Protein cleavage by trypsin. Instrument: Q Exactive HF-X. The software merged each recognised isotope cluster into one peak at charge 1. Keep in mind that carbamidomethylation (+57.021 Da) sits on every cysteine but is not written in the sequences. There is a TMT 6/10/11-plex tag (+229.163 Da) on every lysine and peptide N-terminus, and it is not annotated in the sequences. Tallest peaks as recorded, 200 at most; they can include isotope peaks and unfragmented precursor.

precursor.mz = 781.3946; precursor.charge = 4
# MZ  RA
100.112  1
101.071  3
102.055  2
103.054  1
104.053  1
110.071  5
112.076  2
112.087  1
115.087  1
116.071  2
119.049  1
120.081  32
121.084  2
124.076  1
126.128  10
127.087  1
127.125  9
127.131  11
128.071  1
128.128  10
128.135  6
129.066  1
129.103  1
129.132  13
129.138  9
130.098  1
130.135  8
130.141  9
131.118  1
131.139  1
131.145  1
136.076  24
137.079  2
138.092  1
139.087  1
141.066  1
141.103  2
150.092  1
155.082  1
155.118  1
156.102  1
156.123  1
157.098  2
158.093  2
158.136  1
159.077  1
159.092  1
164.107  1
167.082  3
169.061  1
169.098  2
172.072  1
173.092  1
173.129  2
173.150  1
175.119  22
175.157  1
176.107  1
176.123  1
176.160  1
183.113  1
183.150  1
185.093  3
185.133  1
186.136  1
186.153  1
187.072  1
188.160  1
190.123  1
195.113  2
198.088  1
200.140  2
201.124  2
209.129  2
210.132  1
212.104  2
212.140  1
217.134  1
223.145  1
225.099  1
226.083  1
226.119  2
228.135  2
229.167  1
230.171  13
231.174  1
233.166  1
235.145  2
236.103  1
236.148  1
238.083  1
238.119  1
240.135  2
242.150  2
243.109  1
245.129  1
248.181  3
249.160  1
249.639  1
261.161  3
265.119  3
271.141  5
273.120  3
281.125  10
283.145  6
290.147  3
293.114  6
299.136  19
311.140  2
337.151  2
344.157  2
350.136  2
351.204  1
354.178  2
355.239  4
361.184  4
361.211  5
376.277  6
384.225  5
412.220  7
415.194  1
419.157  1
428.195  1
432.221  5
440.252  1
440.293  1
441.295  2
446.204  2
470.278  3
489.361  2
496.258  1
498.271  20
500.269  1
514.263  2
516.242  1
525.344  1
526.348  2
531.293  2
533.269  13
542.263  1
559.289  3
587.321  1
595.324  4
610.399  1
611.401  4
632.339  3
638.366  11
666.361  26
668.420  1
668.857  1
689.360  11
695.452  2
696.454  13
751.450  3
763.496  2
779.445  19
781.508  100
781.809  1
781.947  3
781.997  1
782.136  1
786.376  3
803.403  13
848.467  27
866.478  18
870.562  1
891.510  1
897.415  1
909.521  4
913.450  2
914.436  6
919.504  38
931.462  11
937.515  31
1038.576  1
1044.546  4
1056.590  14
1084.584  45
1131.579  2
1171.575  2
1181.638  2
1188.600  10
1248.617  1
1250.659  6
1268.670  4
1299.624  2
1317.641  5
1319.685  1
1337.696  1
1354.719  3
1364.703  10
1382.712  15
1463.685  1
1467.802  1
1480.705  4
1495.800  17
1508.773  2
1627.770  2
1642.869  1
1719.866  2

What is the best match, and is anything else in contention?
MHPALSAFPSNIFYEGSLQNGVTAADR, probability 0.99

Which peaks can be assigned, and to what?
b8+: 1084.584
b7-H2O+: 919.504
imm(F): 120.081
b7+: 937.515
b6-H2O+: 848.467
b4+: 666.361
imm(Y): 136.076
y1+: 175.119
b2+: 498.271
b5+: 779.445
int(PSN): 299.136
b6+: 866.478
b12+: 1495.800
b11+: 1382.712
a8+: 1056.590
intact tag: 230.171
y8+: 803.403
reporter: 129.132
y5+: 533.269
reporter: 127.131
y9+: 931.462
y7+: 689.360
a4+: 638.366
b11-H2O+: 1364.703
reporter: 126.128
y12+: 1188.600
reporter: 128.128
int(PSN-H2O): 281.125
reporter: 129.138
reporter: 127.125
reporter: 130.141
reporter: 130.135
int(PSNI): 412.220
b10-H2O+: 1250.659
y9-NH3+: 914.436
reporter: 128.135
int(FY-CO): 283.145
int(YE): 293.114
int(NGV): 271.141
y4+: 432.221
b1+: 361.211
imm(H): 110.071
y13+: 1317.641
a7+: 909.521
y10+: 1044.546
b3+: 595.324
y14+: 1480.705
y3+: 361.184
b10+: 1268.670
int(IF): 261.161
int(PS-H2O): 167.082
int(YE-CO): 265.119
int(PS): 185.093
a11+: 1354.719
y2+: 290.147
a2+: 470.278
y8-NH3+: 786.376
a5+: 751.450
int(PSNIF): 559.289
imm(Q): 101.071
y6+: 632.339
y2-NH3+: 273.120
y11+: 1131.579
imm(F) M+1: 121.084
int(LS-CO): 173.129
int(NI-CO): 200.140
int(LQ): 242.150
int(FY): 311.140
y1-NH3+: 158.093
int(FPSN): 446.204
int(PA): 169.098
y12-NH3+: 1171.575
y3-NH3+: 344.157
int(LS): 201.124
y9-H2O+: 913.450
imm(E): 102.055
y10-NH3++: 514.263
int(GV): 157.098
int(NI): 228.135
int(YEG): 350.136
imm(Y) M+1: 137.079
int(PA-CO): 141.103
b9+: 1181.638
y13-H2O+: 1299.624
y15+: 1627.770
int(EG-H2O): 169.061
imm(R-NH3): 112.087
y1+ M+1: 176.123
int(FP): 245.129
int(TA-H2O): 155.082
int(LS-H2O): 183.113
a12+: 1467.802
int(FP-CO): 217.134
int(QN): 243.109
int(TA): 173.092
b13+: 1642.869
y5-NH3+: 516.242
b2++: 249.639
intact tag M+1: 231.174
int(GV-CO): 129.103
int(NG): 172.072
int(EG): 187.072
y4-NH3+: 415.194
y14-NH3+: 1463.685
int(PALSA): 440.252
int(IF-CO): 233.166
int(PALSAF): 587.321
reporter: 131.139
int(SA): 159.077
imm(M): 104.053
reporter: 131.145
int(SA-H2O): 141.066

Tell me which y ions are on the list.
y1, y2, y3, y4, y5, y6, y7, y8, y9, y10, y11, y12, y13, y14 and y15.

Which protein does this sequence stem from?
Regulator of nonsense transcripts 1 (UPF1, Q92900), residues 715 to 741.

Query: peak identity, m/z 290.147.
Ion y2+ is the peak at m/z 290.147: the last 2 residues (DR), charge 1+.